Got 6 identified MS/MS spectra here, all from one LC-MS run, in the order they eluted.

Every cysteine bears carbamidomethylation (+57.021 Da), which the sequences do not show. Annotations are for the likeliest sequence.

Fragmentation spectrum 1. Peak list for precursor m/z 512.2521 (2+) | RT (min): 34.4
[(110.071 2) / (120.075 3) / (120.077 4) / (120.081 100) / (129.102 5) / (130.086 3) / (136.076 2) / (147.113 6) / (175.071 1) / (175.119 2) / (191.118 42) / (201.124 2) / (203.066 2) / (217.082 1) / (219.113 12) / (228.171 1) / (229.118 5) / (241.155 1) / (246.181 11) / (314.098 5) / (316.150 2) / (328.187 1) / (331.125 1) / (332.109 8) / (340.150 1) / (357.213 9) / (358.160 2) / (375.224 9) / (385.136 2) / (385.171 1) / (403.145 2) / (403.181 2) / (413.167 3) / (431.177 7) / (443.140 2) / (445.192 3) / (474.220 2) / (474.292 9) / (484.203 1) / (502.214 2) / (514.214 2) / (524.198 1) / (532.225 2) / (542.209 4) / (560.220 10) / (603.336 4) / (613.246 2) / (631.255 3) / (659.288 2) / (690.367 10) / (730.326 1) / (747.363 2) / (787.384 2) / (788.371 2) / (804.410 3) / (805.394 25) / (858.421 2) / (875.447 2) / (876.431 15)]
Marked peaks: y1 = 147.11; y2 = 246.18; y3 = 375.22; y4 = 474.29; y5 = 603.34; y6 = 690.37; y7 = 805.39; y8 = 876.43; b2 = 219.11; y1-H2O = 129.10; y1-NH3 = 130.09; y2-H2O = 228.17; y3-H2O = 357.21; y7-H2O = 787.38; y7-NH3 = 788.37; y8-H2O = 858.42; a2 = 191.12; internal N(deam)S-CO = 175.07; internal EV-CO = 201.12; internal N(deam)S = 203.07; internal SE = 217.08; internal EV = 229.12; internal N(deam)SE-H2O = 314.10; internal SEV = 316.15; internal VEV = 328.19; internal N(deam)SE = 332.11; internal EVE-H2O = 340.15; internal EVE = 358.16; internal AN(deam)SE = 403.15; internal N(deam)SEV = 431.18; internal SEVE = 445.19; imm(F) = 120.08
Sequence: FAN(deam)SEVEVK [very high, 99%]
Modified residues: deamidation on N3
Molecular formula: C45H70N10O17

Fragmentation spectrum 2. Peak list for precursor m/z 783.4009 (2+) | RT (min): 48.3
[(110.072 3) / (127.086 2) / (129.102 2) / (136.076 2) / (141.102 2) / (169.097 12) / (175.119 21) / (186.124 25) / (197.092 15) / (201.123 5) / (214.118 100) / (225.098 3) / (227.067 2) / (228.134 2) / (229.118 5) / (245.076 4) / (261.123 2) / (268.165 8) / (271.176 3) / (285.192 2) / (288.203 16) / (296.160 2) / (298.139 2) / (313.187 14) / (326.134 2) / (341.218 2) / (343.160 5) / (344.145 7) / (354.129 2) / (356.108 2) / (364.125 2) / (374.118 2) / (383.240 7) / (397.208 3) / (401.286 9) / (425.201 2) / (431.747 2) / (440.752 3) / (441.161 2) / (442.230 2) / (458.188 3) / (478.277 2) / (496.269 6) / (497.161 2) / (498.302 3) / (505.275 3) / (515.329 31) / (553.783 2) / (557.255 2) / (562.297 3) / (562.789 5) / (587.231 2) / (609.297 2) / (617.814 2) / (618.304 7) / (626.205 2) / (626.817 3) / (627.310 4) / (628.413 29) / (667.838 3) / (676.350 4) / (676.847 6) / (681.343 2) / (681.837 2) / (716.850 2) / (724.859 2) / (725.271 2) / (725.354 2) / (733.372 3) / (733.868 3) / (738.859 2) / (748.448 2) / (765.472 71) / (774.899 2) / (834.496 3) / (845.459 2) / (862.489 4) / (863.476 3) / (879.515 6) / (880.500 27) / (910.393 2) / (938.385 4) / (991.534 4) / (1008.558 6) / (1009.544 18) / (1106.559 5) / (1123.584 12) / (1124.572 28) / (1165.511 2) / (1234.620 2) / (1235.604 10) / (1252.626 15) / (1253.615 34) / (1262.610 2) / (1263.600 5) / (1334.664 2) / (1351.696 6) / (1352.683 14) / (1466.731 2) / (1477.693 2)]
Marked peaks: y1 = 175.12; y2 = 288.20; y3 = 401.29; y4 = 515.33; y5 = 628.41; y6 = 765.47; y6²⁺ = 383.24; y7 = 880.50; y7²⁺ = 440.75; y8 = 1009.54; y8²⁺ = 505.28; y9 = 1124.57; y9²⁺ = 562.79; y10 = 1253.62; y10²⁺ = 627.31; y11 = 1352.68; y11²⁺ = 676.85; y12 = 1466.73; y12²⁺ = 733.87; b2 = 214.12; b3 = 313.19; b4 = 442.23; b5 = 557.26; b8 = 938.39; b10 = 1165.51; y2-NH3 = 271.18; y4-NH3 = 498.30; y6-NH3 = 748.45; y7-NH3 = 863.48; y8-H2O = 991.53; y8-H2O²⁺ = 496.27; y9-H2O = 1106.56; y9-H2O²⁺ = 553.78; y10-H2O = 1235.60; y10-H2O²⁺ = 618.30; y11-H2O = 1334.66; y11-H2O²⁺ = 667.84; y12-H2O²⁺ = 724.86; y12-NH3²⁺ = 725.35; b2-NH3 = 197.09; b3-NH3 = 296.16; b4-NH3 = 425.20; a2 = 186.12; a3 = 285.19; a8 = 910.39; internal VE-CO = 201.12; internal ED-H2O = 227.07; internal IN = 228.13; internal VE = 229.12; internal ED = 245.08; internal VED-H2O = 326.13; internal INI = 341.22; internal NVE = 343.16; internal VED = 344.15; internal EDE-H2O = 356.11; internal EDE = 374.12; internal NVED = 458.19; internal HINI = 478.28; internal DEN(deam)H = 497.16; imm(H) = 110.07
Sequence: VNVEDEN(deam)HINIIR [very high, 99%]
Modified residues: deamidation on N7
Molecular formula: C66H108N20O24

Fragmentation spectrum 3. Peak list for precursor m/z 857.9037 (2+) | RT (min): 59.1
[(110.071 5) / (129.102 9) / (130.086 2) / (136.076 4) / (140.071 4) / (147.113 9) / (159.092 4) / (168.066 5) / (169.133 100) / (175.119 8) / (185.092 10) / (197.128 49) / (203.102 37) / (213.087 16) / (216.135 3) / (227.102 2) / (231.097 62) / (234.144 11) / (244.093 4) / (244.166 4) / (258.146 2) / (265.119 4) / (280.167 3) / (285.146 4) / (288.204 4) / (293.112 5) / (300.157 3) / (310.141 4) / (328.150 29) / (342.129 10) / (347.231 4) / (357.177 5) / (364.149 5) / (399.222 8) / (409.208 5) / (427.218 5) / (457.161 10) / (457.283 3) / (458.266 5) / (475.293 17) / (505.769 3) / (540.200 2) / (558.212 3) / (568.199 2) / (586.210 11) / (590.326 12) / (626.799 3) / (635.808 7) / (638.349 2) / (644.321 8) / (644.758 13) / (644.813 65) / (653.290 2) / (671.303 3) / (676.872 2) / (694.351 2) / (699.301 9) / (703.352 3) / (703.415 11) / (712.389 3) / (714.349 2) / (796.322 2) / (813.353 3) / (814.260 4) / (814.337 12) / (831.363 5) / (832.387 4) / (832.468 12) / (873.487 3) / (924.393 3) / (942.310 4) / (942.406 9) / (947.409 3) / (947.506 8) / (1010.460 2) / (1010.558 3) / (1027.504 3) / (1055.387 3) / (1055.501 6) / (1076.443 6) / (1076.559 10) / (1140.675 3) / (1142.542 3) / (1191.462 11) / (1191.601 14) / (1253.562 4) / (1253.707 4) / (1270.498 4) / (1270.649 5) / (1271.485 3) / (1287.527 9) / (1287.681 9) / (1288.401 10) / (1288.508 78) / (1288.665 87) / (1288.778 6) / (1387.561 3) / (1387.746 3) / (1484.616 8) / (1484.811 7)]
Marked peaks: y1 = 147.11; y2 = 234.14; y3 = 347.23; b2 = 231.10; b3 = 328.15; b4 = 427.22; y1-H2O = 129.10; y1-NH3 = 130.09; y2-H2O = 216.14; b2-H2O = 213.09; b3-H2O = 310.14; b4-H2O = 409.21; a2 = 203.10; a3 = 300.16; a4 = 399.22; internal PDQ(deam) = 342.13; internal LDQ = 357.18
Sequence: TEPVPDQ(deam)DELDQLSK [very high, 98%]
Modified residues: deamidation on Q7
Molecular formula: C72H115N17O31

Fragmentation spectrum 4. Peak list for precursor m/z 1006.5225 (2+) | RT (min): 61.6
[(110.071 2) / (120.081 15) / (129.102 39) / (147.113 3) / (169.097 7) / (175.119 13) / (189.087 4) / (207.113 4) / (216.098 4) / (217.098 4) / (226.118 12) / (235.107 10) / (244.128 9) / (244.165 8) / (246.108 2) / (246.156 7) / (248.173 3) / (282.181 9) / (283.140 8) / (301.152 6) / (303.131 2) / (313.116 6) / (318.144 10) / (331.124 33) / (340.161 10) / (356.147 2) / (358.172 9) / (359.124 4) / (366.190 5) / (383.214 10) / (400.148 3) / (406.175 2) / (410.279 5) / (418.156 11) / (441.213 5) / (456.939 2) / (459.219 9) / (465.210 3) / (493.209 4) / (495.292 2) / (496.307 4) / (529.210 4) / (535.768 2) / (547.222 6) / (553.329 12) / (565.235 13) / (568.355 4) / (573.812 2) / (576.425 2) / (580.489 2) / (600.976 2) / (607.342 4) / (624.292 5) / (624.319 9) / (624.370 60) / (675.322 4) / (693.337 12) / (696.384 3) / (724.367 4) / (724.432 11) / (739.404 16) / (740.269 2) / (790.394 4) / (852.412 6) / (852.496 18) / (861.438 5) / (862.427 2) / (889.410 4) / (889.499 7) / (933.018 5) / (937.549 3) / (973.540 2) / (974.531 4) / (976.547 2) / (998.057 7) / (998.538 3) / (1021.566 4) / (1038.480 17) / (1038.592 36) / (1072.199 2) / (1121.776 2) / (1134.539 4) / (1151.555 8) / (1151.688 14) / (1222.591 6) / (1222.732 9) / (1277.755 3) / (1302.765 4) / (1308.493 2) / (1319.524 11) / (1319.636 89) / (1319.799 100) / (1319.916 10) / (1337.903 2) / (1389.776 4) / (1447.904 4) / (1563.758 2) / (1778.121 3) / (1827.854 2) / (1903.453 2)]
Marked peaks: y1 = 175.12; y2 = 246.16; y3 = 383.21; y4 = 496.31; y5 = 553.33; y6 = 624.37; y7 = 739.40; b2 = 235.11; b6 = 565.24; b7 = 693.34; b8 = 790.39; y3-NH3 = 366.19; y6-NH3 = 607.34; b2-H2O = 217.10; b3-H2O = 318.14; b6-H2O = 547.22; b7-H2O = 675.32; a2 = 207.11; internal TGG = 216.10; internal STG = 246.11; internal PAI = 282.18; internal GDK = 301.15; internal STGG = 303.13; internal TGGD = 331.12; internal GGDK = 358.17; internal KPAI = 410.28; imm(H) = 110.07; imm(F) = 120.08
Sequence: FSTGGDKPAIWLDAGIHAR [high, 90%]
Modified residues: none
Molecular formula: C91H138N26O26

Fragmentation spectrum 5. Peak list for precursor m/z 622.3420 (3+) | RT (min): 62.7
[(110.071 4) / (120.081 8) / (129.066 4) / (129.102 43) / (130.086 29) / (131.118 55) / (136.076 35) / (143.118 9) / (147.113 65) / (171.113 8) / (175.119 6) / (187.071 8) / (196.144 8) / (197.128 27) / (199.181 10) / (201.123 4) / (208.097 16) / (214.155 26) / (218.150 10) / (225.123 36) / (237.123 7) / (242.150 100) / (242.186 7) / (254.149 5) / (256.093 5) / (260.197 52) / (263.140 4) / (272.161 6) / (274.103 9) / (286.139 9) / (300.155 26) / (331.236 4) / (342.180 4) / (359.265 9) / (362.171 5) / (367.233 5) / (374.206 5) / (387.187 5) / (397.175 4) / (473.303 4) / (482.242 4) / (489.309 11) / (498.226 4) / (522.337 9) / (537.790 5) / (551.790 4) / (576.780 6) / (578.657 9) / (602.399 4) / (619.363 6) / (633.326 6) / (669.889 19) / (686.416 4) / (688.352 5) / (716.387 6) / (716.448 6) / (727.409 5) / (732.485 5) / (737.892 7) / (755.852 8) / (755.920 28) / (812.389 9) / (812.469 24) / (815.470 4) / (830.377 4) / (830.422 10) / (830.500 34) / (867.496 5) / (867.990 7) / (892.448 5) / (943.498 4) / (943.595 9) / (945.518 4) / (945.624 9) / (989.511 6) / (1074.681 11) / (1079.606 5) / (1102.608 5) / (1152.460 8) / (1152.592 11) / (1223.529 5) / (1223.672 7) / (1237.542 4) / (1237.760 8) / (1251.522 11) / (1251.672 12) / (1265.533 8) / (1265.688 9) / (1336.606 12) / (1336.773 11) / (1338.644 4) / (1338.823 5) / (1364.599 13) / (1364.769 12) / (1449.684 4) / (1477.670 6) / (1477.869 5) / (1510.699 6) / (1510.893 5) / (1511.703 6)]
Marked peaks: y1 = 147.11; y2 = 260.20; y3 = 359.27; b2 = 242.15; y1-H2O = 129.10; y1-NH3 = 130.09; y2-H2O = 242.19; b2-NH3 = 225.12; a2 = 214.16; internal GN(deam)T-H2O = 256.09; internal GN(deam)T = 274.10; internal IGN(deam) = 286.14; internal PIY = 374.21; internal IGN(deam)T = 387.19; internal IYVL = 489.31; imm(Y) = 136.08
Sequence: IQIGN(deam)TYEGRPIYVLK [high, 90%]
Modified residues: deamidation on N5
Molecular formula: C86H137N21O25

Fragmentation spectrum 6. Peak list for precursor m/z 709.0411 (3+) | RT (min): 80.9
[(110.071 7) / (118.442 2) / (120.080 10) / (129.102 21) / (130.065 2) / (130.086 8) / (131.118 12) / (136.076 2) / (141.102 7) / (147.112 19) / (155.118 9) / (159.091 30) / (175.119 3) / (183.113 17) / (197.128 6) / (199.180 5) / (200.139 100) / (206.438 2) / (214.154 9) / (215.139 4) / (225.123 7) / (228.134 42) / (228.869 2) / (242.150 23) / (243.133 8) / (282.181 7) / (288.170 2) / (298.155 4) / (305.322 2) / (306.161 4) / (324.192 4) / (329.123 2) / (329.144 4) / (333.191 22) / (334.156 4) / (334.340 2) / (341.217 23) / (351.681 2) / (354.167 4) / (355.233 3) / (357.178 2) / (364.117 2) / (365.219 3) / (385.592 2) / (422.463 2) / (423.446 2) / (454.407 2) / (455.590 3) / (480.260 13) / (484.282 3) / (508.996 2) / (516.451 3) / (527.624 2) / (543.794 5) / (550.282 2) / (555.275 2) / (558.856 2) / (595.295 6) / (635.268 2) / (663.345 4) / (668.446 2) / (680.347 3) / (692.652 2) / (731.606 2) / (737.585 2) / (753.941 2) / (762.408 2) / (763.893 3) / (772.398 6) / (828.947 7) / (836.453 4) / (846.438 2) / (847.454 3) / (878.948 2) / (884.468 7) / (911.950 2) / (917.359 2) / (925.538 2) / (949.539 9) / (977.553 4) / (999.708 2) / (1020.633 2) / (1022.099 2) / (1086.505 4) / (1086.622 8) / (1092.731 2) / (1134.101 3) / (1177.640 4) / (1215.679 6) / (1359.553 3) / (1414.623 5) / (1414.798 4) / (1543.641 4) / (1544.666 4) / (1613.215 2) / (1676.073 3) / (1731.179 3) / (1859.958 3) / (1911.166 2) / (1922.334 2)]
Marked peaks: y1 = 147.11; y2 = 333.19; y3 = 480.26; y8²⁺ = 543.79; b2 = 228.13; b3 = 341.22; y1-H2O = 129.10; y1-NH3 = 130.09; b3-NH3 = 324.19; a2 = 200.14; internal LQ-CO = 214.15; internal LE-CO = 215.14; internal LE-H2O = 225.12; internal LQ = 242.15; internal LE = 243.13; internal FW-CO = 306.16; internal EAQ = 329.14; internal FW = 334.16; internal LLQ = 355.23; internal QLD = 357.18; imm(H) = 110.07; imm(F) = 120.08; imm(W) = 159.09
Sequence: NLLQLEAQEHLQLDFWK [high, 90%]
Modified residues: none
Molecular formula: C98H149N25O28

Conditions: The material is from Homo sapiens. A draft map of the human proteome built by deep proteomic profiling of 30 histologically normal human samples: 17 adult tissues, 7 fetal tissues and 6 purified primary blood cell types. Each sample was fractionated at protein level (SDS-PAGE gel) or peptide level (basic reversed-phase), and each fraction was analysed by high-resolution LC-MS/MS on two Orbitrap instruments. Sample conditions: clinical group: histologically normal; time: adult; material: pancreas; extract: SDS-PAGE gel protein fractionation; method: gel fractionation, LTQ Orbitrap Elite; fraction: 16. Protease: trypsin. Fragment ions were generated by HCD.